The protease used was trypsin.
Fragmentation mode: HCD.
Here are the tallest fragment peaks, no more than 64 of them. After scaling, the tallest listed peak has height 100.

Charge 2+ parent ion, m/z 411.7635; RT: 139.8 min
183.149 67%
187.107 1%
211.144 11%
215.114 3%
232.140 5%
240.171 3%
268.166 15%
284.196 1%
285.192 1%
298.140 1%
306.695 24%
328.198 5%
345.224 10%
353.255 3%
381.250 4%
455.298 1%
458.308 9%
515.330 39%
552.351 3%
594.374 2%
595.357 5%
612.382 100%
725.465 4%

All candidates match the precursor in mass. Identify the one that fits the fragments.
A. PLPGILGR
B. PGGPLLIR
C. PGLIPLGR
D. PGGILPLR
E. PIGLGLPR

PLPGILGR, labeled A.

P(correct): 0.99
Peak assignments: [(612.382, "y6"), (183.149, "a2"), (515.330, "y5"), (306.695, "y6++"), (268.166, "int LPG"), (211.144, "b2"), (345.224, "y3"), (458.308, "y4"), (595.357, "y6-NH3"), (232.140, "y2"), (328.198, "y3-NH3"), (725.465, "y7"), (381.250, "int LPGI"), (215.114, "y2-NH3"), (284.196, "int GIL")]